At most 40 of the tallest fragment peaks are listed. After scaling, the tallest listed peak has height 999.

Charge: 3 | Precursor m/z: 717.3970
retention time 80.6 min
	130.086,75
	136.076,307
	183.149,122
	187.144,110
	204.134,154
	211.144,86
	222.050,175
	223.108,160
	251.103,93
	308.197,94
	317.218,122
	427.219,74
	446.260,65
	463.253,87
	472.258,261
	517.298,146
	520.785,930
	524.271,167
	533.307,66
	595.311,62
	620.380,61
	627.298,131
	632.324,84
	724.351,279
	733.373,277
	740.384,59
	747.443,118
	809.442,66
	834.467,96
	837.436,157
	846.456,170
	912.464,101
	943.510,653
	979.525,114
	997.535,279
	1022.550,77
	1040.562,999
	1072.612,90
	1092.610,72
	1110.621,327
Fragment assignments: none made
Peptide call: no reliable match

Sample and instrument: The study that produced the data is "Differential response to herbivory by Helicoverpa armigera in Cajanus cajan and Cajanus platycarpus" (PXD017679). The sample derives from Cajanus cajan. Sample details: material: leaf. Cleavage enzyme: trypsin. Which instrument? Q Exactive HF.